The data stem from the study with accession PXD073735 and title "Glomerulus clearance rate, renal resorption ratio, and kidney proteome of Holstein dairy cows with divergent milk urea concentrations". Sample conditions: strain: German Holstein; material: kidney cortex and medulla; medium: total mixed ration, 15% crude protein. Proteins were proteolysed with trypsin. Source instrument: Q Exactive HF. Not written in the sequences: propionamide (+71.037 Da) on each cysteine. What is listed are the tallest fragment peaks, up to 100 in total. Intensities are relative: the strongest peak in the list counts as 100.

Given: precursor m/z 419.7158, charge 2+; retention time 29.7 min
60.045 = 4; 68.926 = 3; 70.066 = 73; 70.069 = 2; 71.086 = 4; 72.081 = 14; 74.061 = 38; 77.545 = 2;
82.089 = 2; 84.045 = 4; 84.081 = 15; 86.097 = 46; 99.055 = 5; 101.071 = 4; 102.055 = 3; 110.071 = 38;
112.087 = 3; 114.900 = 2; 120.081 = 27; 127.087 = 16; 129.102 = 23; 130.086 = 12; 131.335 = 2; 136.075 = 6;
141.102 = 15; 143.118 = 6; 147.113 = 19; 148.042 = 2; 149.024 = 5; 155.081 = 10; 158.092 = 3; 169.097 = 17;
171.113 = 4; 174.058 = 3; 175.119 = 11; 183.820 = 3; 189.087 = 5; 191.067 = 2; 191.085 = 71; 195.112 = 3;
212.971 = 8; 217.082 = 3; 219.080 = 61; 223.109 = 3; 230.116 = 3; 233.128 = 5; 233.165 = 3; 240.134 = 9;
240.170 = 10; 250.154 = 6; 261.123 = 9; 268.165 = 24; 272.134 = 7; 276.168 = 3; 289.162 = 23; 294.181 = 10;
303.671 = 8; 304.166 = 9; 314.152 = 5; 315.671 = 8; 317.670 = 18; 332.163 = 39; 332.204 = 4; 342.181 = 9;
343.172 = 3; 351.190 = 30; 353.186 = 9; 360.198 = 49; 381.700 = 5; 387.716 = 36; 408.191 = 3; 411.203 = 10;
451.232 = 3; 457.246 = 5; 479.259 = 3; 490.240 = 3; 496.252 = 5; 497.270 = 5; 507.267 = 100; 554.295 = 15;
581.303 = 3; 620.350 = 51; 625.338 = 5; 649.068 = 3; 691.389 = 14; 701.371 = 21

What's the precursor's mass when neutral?
Mass (neutral) 837.417 Da, computed as (m/z − 1.00728) × 2.

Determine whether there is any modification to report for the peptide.
Yes; oxidation on M1.

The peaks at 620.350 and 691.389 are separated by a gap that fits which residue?
The residue mass of alanine (A) is 71.037, which matches the gap of 71.039.

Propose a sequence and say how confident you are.
M[+15.9949]ALFAGGR
Probability: 99%

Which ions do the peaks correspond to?
Imm-L/I = 86.097, Imm-R-NH3 = 112.087, Imm-F = 120.081, b2-CH4SO = 155.081, y1-NH3 = 158.092, y1 = 175.119, a2 = 191.085, b2 = 219.080, b3-CH4SO = 268.165, y3-NH3 = 272.134, y3 = 289.162, a3 = 304.166, b3-H2O = 314.152, b3 = 332.163, y4-NH3 = 343.172, y4 = 360.198, precursor-CH4SO 2+ = 387.716, precursor-NH3 2+ = 411.203, y5-NH3 = 490.240, y5 = 507.267, y6 = 620.350, y7 = 691.389